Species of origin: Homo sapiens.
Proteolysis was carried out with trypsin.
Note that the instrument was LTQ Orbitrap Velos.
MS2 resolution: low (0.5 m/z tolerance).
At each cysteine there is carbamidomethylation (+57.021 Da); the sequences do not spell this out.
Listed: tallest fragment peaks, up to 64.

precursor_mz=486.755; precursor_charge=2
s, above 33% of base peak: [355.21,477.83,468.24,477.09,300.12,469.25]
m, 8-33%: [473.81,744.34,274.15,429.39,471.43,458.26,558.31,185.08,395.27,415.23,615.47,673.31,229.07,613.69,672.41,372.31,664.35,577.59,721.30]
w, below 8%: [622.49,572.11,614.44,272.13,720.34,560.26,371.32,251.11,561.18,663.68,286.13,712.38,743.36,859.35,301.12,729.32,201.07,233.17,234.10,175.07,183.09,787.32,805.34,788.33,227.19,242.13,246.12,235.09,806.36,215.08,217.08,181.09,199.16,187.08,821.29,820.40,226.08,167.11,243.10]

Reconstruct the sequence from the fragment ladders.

Given a precursor m/z of 486.755 and a charge of 2+, the neutral mass equals 971.495 Da.

Series: y; read from: C-terminus; start: water plus a proton (19.018):
y(n) 185.08: +166.06 = a gap that this step does not resolve
y(n) 395.27: +210.19 = a gap (could be L/I + P, in either order)
y(n) 558.31: +163.04 = Y
y(n) 673.31: +115.00 = D
y(n) 744.34: +71.03 = A
y(n) 859.35: +115.01 = D
Between the last y ion and the whole peptide (MH+): 113.15 = L/I

b ladder, read from the N-terminal end, beginning with a proton (1.007):
b2 229.07: +228.06 = a gap (could be D + L/I, or E + V, or M + P, or N + N, in either order)
b3 300.12: +71.05 = A
b4 415.23: +115.11 = D
b(n) 788.33: +373.10 = a gap that this step does not resolve
Delta mass, final b ion to full peptide (MH+ minus water): 166.16 = a gap that this step does not resolve

These singly charged ions give only part of the sequence: LDADY(210.19 Da)(166.06 Da). Each L may be isoleucine.

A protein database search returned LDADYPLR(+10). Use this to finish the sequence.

- PL: calculated 210.137, observed 210.19
- R(+10): calculated 166.109, observed 166.06
Its calculated mass is 971.495 Da, and the precursor gives 971.495.

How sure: 99%
Peak assignments: 185.08 -> y1; 395.27 -> y3; 558.31 -> y4; 673.31 -> y5; 744.34 -> y6; 859.35 -> y7; 229.07 -> b2; 300.12 -> b3; 415.23 -> b4; 788.33 -> b7; 167.11 -> y1-H2O; 560.26 -> b5-H2O; 201.07 -> a2; 272.13 -> a3; 477.83 -> prec-H2O^2